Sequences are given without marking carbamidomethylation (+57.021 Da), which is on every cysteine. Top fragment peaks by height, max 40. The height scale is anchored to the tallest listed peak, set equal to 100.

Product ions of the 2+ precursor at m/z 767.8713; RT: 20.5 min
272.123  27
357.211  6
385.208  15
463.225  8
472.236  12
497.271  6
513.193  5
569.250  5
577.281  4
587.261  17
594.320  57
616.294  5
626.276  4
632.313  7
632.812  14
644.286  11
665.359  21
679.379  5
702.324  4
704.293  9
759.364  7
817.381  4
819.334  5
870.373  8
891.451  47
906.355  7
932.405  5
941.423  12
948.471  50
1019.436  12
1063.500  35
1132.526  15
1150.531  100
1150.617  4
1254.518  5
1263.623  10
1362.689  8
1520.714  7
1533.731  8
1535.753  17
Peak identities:
497.271 y4
594.320 y5 +P
665.359 y6 +A
891.451 y8 +PE
948.471 y9 +G
1063.500 y10 +D
1150.531 y11 +S
1263.623 y12 +I
632.313 y12 2+
1362.689 y13 +V
272.123 b3 +GDV
385.208 b4 +I
472.236 b5 +S
587.261 b6 +D
644.286 b7 +G
870.373 b9 +PE
941.423 b10 +A
702.324 b14 2+
1132.526 y11-H2O
569.250 b6-H2O
626.276 b7-H2O
357.211 a4
616.294 a7
759.364 precursor-NH3 2+
463.225 int. PHDI
Suggested sequence: GDVISDGPEAPHDIL
ID confidence: confident, 99%
PTMs: none
Explained intensity: 82%
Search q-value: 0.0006
Measured neutral mass: 1533.728 Da
Cleavage: one end was not made by the enzyme

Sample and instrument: The peptides come from proteins digested with trypsin. Note that the instrument was timsTOF Pro.